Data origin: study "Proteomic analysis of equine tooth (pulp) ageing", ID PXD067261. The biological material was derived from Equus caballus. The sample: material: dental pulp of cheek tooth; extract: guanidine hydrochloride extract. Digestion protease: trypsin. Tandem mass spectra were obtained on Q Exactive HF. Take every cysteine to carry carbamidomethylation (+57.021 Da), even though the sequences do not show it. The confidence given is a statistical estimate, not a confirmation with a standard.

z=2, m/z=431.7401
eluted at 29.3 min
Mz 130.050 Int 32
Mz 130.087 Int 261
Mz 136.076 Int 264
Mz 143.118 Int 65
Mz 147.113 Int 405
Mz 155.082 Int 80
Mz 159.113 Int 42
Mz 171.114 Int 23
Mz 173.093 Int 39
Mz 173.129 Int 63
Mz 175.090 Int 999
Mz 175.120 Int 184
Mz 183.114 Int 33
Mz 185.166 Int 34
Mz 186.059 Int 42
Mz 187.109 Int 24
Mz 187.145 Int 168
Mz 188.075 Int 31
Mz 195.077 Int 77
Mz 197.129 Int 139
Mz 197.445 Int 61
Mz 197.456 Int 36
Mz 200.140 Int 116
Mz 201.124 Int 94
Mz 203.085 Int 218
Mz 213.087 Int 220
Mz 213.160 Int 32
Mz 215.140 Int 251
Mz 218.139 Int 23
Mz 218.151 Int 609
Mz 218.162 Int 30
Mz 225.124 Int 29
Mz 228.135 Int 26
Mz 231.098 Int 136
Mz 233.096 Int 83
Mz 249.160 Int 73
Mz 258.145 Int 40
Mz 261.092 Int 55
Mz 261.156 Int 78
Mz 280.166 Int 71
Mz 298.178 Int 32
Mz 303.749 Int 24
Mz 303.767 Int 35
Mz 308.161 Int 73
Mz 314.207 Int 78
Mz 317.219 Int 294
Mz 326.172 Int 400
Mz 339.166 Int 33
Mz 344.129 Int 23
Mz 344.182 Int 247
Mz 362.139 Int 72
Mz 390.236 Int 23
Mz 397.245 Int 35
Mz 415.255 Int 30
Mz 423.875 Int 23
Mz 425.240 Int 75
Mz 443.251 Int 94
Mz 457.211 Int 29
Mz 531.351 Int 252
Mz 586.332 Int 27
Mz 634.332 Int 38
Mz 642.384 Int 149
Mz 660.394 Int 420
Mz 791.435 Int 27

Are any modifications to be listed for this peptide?
No, none to report.

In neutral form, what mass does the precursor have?
861.466 Da = 2 × (m/z − 1.00728).

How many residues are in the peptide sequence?
Residue count: 8.

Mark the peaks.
[(147.113, "y1 +K"), (218.151, "y2 +A"), (317.219, "y3 +V"), (531.351, "y5 +TL"), (660.394, "y6 +E"), (791.435, "y7 +M"), (203.085, "b2 +AM"), (130.087, "y1-NH3"), (200.140, "y2-H2O"), (201.124, "y2-NH3"), (642.384, "y6-H2O"), (175.090, "a2"), (143.118, "int. VA-CO"), (171.114, "int. VA"), (185.166, "int. LV-CO"), (187.145, "int. TL-CO"), (197.129, "int. TL-H2O"), (213.087, "int. ET-H2O"), (213.160, "int. LV"), (215.140, "int. TL"), (231.098, "int. ET"), (233.096, "int. ME-CO"), (261.092, "int. ME"), (314.207, "int. TLV"), (326.172, "int. ETL-H2O"), (344.129, "int. MET-H2O"), (344.182, "int. ETL"), (362.139, "int. MET"), (443.251, "int. ETLV")]

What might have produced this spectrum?
AMETLVAK, probability 99%

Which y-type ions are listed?
y1, y2, y3, y5, y6 and y7.

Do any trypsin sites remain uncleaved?
No.

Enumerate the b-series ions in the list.
b2.